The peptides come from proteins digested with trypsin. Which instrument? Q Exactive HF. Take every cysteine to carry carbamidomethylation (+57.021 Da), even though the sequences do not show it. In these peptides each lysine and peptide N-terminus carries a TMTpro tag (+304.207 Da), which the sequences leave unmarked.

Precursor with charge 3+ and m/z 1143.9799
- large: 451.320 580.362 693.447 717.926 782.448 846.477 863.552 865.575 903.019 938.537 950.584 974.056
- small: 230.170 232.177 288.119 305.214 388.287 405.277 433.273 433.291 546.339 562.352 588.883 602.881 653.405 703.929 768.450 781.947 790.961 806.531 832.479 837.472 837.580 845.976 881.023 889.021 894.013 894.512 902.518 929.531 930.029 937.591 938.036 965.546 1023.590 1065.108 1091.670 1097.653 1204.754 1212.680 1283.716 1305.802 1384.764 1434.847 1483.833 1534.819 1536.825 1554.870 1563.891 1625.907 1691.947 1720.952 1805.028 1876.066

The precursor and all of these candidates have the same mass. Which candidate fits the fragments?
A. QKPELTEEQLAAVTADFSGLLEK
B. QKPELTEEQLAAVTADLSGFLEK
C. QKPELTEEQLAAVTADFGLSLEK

The answer is A.

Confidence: 0.99
Interpreted peaks: int TAD (288.119), intact tag (305.214), a1 (405.277), b1 (433.273), b2++ (433.291), y1 (451.320), b4++ (546.339), y2-H2O (562.352), y2 (580.362), b5++ (602.881), b6++ (653.405), y3 (693.447), b7++ (717.926), b8++ (782.448), y4 (806.531), b9-H2O++ (837.472), a2 (837.580), b9++ (846.477), y5 (863.552), b2 (865.575), b10-H2O++ (894.013), b10-NH3++ (894.512), b10++ (903.019), b11-H2O++ (929.531), b11-NH3++ (930.029), b11++ (938.537), y6 (950.584), b12-NH3++ (965.546), b12++ (974.056), b13++ (1023.590), b14-H2O++ (1065.108), b4 (1091.670), y7 (1097.653), b5 (1204.754), y8 (1212.680), y9 (1283.716), b6 (1305.802), y10 (1384.764), b7 (1434.847), y11 (1483.833), y12 (1554.870), b8 (1563.891), y13 (1625.907), b9 (1691.947), b10 (1805.028), b11 (1876.066)